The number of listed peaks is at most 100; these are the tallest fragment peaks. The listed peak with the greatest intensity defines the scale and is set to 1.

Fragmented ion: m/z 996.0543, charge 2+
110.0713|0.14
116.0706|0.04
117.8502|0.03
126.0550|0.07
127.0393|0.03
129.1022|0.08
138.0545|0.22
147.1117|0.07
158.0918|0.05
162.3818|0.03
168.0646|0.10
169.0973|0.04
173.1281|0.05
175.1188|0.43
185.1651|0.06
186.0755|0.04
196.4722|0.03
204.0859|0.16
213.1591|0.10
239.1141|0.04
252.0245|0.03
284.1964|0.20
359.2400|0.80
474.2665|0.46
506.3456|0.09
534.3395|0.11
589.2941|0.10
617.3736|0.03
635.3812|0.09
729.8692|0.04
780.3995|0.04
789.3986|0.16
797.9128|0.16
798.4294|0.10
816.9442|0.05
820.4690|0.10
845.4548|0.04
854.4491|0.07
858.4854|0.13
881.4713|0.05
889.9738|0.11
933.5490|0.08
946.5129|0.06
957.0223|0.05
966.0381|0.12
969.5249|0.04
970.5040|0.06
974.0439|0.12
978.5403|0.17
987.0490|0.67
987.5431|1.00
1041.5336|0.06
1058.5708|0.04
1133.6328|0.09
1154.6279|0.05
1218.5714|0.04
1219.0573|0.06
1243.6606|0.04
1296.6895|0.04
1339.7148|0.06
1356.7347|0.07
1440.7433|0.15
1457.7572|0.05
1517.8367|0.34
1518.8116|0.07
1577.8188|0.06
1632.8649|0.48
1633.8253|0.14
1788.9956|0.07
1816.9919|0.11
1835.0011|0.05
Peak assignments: 175.1188 = y1+, 359.2400 = y3+, 474.2665 = y4+, 589.2941 = y5+, 858.4854 = y7+, 1058.5708 = y9+, 1356.7347 = y12+, 1457.7572 = y13+, 797.9128 = y14++, 854.4491 = y15++, 889.9738 = y16++, 946.5129 = y17++, 213.1591 = b2+, 284.1964 = b3+, 534.3395 = b5+, 635.3812 = b6+, 820.4690 = b8+, 933.5490 = b9+, 1133.6328 = b11+, 1517.8367 = b14+, 1632.8649 = b15+, 816.9442 = b15++, 1816.9919 = b17+, 158.0918 = y1-NH3+, 969.5249 = y8-H2O+, 970.5040 = y8-NH3+, 1041.5336 = y9-NH3+, 1154.6279 = y10-NH3+, 1339.7148 = y12-NH3+, 1440.7433 = y13-NH3+, 1577.8188 = y14-NH3+, 789.3986 = y14-NH3++, 845.4548 = y15-H2O++, 881.4713 = y16-NH3++, 617.3736 = b6-H2O+, 185.1651 = a2+, 506.3456 = a5+, 1788.9956 = a17+, 987.0490 = precursor-H2O++, 987.5431 = precursor-NH3++, 239.1141 = HT internal, 110.0713 = imm. H
Suggested sequence: VLALHTNALAELRDDALR
Est. probability: 99%
Theoretical neutral mass: 1990.0960 Da | Explained intensity: 77% | Bonds covered: 13 of 17 | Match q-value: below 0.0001 | Source protein: Platelet glycoprotein V (Gp5, Q9QZU3) | Protein positions: 343-360 | Protein's organism: Mus musculus | Neutral mass: 1990.094 Da | Residues whose order the peaks leave open: N7-A8, A10-E11, L12-R13, A16-L17

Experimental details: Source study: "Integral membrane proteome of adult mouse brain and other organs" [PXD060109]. Derived from Mus musculus. Sample details: genotype: wild type; material: spleen; extract: integral membrane fraction (carbonate-extracted); time: adult. Protease: trypsin.